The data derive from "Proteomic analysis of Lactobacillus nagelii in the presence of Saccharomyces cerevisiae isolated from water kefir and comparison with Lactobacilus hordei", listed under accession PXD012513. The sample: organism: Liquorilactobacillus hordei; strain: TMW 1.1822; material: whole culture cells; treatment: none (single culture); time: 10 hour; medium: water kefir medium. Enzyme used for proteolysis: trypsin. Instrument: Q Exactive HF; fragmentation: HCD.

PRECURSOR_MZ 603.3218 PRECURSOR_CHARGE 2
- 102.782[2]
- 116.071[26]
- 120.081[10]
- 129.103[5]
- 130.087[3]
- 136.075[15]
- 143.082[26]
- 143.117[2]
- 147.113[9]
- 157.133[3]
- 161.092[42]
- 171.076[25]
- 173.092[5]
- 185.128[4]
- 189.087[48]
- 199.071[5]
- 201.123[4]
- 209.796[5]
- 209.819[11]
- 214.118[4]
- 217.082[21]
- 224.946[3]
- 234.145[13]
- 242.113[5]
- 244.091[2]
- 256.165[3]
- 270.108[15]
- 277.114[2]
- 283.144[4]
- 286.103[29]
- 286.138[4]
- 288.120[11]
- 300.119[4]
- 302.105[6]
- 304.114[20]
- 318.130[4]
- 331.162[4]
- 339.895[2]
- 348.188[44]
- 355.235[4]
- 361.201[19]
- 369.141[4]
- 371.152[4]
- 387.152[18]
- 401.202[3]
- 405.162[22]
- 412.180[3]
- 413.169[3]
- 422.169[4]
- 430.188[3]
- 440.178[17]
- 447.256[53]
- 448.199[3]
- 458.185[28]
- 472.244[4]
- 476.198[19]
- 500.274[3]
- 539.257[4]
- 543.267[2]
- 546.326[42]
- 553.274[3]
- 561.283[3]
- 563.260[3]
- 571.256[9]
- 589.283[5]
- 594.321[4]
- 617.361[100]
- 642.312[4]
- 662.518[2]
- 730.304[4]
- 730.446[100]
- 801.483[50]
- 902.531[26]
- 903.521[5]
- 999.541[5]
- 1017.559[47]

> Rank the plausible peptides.
STDTALAVVNSK
Estimated probability: 99%

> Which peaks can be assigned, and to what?
617.361 = y6, 730.446 = y7, 447.256 = y4, 801.483 = y8, 189.087 = b2, 1017.559 = y10, 348.188 = y3, 546.326 = y5, 161.092 = a2, 286.103 = b3-H2O, 458.185 = b5-H2O, 902.531 = y9, 171.076 = b2-H2O, 405.162 = b4, 217.082 = int. TD, 304.114 = b3, 476.198 = b5, 387.152 = b4-H2O, 270.108 = int. DTA-H2O, 234.145 = y2, 288.120 = int. DTA, 147.113 = y1, 129.103 = y1-H2O, 589.283 = b6, 999.541 = y10-H2O, 173.092 = int. TA, 199.071 = int. TD-H2O, 300.119 = int. TDT-H2O, 318.130 = int. TDT, 185.128 = int. AL, 331.162 = y3-NH3, 355.235 = int. ALAV, 214.118 = int. VN, 594.321 = parent-H2O++, 642.312 = b7-H2O, 500.274 = y10-H2O++, 256.165 = int. ALA, 157.133 = int. AL-CO, 401.202 = int. DTAL, 130.087 = y1-NH3

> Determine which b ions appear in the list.
b2, b3, b4, b5 and b6.

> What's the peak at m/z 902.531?
m/z 902.531 is y9: the last 9 residues (TALAVVNSK), charge 1+.

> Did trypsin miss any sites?
There are none.

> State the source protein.
Amino acid ABC transporter substrate-binding protein (BSQ50_11600, A0A3Q8CHY2, Liquorilactobacillus nagelii), residues 184 to 195.